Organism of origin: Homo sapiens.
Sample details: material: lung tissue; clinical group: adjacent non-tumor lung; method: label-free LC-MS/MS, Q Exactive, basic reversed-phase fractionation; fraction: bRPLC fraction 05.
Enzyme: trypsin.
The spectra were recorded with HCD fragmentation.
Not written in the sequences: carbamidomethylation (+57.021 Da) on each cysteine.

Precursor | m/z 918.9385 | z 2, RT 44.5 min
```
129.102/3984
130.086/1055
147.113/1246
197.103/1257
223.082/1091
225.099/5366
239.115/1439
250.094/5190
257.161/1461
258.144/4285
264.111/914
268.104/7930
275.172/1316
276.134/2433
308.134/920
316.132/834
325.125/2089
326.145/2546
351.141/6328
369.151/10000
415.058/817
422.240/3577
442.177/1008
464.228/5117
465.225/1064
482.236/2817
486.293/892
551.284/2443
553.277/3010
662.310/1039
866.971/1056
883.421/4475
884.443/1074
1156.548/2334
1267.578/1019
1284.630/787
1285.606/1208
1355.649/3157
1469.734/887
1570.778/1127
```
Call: [Carbamyl]-SHTLAQCLGFQEFQK
Certainty: 99%
Modifications: carbamylation on the N-terminus; Theoretical neutral mass: 1835.8625 Da; Error: -0.0 ppm; Explained intensity: 71%; Protein match: Spectrin beta chain, erythrocytic (SPTB, P11277); Protein positions: 1161-1175; Taxon: Homo sapiens; Order not shown by the fragments: S1-H2, C7-Q11
Identified fragments:
```
129.102/3984 (y1-H2O)
130.086/1055 (y1-NH3)
147.113/1246 (y1)
197.103/1257 (n/a)
223.082/1091 (n/a)
225.099/5366 (n/a)
239.115/1439 (int(HT))
250.094/5190 (b2-H2O)
257.161/1461 (y2-H2O)
258.144/4285 (y2-NH3)
264.111/914 (n/a)
268.104/7930 (b2)
275.172/1316 (y2)
276.134/2433 (int(FQ))
308.134/920 (n/a)
316.132/834 (n/a)
325.125/2089 (n/a)
326.145/2546 (n/a)
351.141/6328 (b3-H2O)
369.151/10000 (b3)
415.058/817 (n/a)
422.240/3577 (y3)
442.177/1008 (n/a)
464.228/5117 (b4-H2O)
465.225/1064 (n/a)
482.236/2817 (b4)
486.293/892 (n/a)
551.284/2443 (y4)
553.277/3010 (b5)
662.310/1039 (y5-NH3)
866.971/1056 (n/a)
883.421/4475 (n/a)
884.443/1074 (n/a)
1156.548/2334 (y9)
1267.578/1019 (y10-NH3)
1284.630/787 (n/a)
1285.606/1208 (n/a)
1355.649/3157 (y11)
1469.734/887 (n/a)
1570.778/1127 (n/a)
```